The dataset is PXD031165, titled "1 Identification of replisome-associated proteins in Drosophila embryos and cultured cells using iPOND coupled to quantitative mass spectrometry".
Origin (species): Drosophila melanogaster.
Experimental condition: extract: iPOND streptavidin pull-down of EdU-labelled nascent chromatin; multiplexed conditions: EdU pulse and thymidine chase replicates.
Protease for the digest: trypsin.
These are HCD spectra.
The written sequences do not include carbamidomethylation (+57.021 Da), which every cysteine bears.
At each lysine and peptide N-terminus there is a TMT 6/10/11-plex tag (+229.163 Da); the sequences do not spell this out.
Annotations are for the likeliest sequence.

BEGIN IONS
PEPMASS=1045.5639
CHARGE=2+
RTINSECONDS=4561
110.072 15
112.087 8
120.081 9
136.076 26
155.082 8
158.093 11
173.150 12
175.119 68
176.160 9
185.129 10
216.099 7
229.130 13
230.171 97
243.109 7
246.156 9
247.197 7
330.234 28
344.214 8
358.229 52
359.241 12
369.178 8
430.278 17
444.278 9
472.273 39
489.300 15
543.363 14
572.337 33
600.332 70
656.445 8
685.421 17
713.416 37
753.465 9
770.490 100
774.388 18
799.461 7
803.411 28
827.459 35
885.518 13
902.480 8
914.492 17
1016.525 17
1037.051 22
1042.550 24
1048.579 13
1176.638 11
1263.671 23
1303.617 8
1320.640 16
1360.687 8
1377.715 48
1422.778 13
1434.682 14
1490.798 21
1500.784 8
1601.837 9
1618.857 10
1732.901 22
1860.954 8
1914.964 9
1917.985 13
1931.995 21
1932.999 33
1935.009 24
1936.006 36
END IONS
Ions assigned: 175.119 = y1 +R, 246.156 = y2 +A, 359.241 = y3 +L, 430.278 = y4 +A, 543.363 = y5 +L, 656.445 = y6 +L, 770.490 = y7 +N, 885.518 = y8 +D, 1048.579 = y9 +Y, 1176.638 = y10 +Q, 1263.671 = y11 +S, 1377.715 = y12 +N, 1490.798 = y13 +I, 1618.857 = y14 +Q, 1732.901 = y15 +N, 358.229 = b1 +Q, 472.273 = b2 +N, 600.332 = b3 +Q, 713.416 = b4 +I, 827.459 = b5 +N, 914.492 = b6 +S, 1042.550 = b7 +Q, 1320.640 = b9 +YD, 1434.682 = b10 +N, 158.093 = y1-NH3, 229.130 = y2-NH3, 753.465 = y7-NH3, 1360.687 = y12-NH3, 1601.837 = y14-NH3, 1303.617 = b9-NH3, 330.234 = a1, 444.278 = a2, 572.337 = a3, 685.421 = a4, 799.461 = a5, 1037.051 = p-NH3^2+, 185.129 = LA internal, 216.099 = SQ internal, 243.109 = NQ internal, 112.087 = R-NH3 immonium, 136.076 = Y immonium, 230.171 = tag ion
Proposed sequence: QNQINSQYDNLLALAR
Estimated probability: 99%
Mass error: +0.6 ppm
Protein's organism: Drosophila melanogaster
Residues whose order the peaks leave open: none